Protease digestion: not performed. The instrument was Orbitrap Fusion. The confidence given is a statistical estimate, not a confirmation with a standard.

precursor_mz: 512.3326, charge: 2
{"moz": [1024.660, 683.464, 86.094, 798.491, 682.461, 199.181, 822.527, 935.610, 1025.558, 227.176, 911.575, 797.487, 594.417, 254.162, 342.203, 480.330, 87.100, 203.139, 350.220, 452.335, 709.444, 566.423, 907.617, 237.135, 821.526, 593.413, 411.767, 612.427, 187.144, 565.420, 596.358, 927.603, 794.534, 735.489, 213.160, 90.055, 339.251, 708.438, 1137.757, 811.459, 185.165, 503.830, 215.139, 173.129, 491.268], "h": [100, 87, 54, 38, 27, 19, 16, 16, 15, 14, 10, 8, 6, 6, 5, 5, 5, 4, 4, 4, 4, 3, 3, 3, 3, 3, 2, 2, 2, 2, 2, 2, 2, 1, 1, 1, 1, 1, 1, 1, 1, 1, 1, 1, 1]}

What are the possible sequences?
{"ILDPRLLIA": "good, 85%", "ILDPRLLLA": "speculative, 10%"}
The I/L forms fit the peaks equally well.

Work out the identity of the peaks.
y1 90.055
y2 203.139
y6 682.461
y7 797.487
b2 227.176
b3 342.203
b6 708.438
b7 821.526
a2 199.181
int. PRLL 480.330
int. PRLLI 593.413
imm. L/I 86.094

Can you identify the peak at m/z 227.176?
For m/z 227.176, the assignment is b2: the first 2 residues (IL), charge 1+.

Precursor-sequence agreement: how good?
The m/z calculates to 512.3317, so the error is +1.8 ppm.

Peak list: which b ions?
b2, b3, b6 and b7.

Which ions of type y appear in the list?
y1, y2, y6 and y7.